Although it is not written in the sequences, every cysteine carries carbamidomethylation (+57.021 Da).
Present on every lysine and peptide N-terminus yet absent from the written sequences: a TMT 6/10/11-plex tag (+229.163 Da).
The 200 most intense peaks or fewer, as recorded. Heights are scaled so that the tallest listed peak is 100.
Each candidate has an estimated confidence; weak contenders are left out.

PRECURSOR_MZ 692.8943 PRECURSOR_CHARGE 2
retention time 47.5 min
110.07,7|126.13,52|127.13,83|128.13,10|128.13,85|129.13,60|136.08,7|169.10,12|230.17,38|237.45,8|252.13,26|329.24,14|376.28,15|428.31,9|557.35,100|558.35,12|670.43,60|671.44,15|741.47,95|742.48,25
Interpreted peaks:
126.13  reporter
127.13  reporter
128.13  reporter
128.13  reporter
129.13  reporter
169.10  internal-AP
230.17  tag ion
329.24  b1
428.31  b2
557.35  b3
558.35  b3 M+1
670.43  b4
671.44  b4 M+1
741.47  b5
742.48  b5 M+1
Call: VVEIAPATQLD, secure
Modified residues: only the fixed ones | Elemental formula: C59[13C]4H106N13[15N]O20 | Monoisotopic mass: 1383.7812 Da | Explained intensity: 91% | Bonds covered: 5 of 10 | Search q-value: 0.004 | Source protein: Pyruvate carboxylase (pcxa, A0A0R4IFJ4) | Position in protein: 276-286 | Precursor neutral mass: 1383.774 Da | Order not fixed by the main ion series: P6-D11

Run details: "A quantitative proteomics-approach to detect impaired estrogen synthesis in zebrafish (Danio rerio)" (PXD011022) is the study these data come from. Biological source: Danio rerio. Sample details: material: liver; time: 21 days exposure. Digestion protease: trypsin. Instrument | Q Exactive.